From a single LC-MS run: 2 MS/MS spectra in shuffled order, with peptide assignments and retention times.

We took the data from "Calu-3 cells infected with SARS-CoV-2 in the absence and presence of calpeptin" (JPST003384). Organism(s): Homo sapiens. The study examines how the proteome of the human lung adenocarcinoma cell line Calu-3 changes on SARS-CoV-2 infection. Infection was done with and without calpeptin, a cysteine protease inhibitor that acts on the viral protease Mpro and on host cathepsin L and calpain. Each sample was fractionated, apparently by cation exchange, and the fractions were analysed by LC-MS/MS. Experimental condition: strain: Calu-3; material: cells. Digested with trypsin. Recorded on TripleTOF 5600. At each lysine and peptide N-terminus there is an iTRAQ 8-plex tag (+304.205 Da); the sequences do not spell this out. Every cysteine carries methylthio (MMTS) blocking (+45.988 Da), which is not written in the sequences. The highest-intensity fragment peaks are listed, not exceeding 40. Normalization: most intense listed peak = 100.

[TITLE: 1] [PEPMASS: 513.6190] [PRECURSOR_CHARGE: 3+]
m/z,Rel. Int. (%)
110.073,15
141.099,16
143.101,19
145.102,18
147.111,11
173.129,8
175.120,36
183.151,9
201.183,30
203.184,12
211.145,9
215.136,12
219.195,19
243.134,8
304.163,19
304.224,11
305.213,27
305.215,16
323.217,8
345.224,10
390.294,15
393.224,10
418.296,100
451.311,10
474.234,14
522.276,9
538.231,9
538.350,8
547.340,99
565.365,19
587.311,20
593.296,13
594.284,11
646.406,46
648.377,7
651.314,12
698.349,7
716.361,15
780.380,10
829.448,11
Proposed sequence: IEVIEIM(ox)TDR
Reliability: 99%
Marked peaks: y1+ 175.12; int. IE 243.13; whole tag 305.21; a1+ 390.29; b1+ 418.30; y4-CH4SO+ 474.23; y4+ 538.23; b2+ 547.34; y5-CH4SO+ 587.31; b3+ 646.41; y5+ 651.31; y6-CH4SO+ 716.36; y7-CH4SO+ 829.45
tR = 49.5 min

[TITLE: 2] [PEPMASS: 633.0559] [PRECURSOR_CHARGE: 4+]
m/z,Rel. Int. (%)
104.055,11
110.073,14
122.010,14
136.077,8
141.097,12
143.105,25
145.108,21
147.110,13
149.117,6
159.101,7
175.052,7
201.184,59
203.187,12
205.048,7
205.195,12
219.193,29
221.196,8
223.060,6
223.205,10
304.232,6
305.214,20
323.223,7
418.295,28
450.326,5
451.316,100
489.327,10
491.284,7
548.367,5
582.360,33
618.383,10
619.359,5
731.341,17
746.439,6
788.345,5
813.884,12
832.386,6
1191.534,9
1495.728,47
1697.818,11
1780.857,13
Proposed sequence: LAEQAERYDDMATCMK
Reliability: 99%
Marked peaks: imm M 104.06; imm Y 136.08; whole tag 305.21; b1+ 418.30; y1+ 451.32; b2+ 489.33; y2+ 582.36; b3+ 618.38; b4+ 746.44; b11++ 813.88; b10+ 1495.73; b12+ 1697.82; b13-H2O+ 1780.86
tR = 51.2 min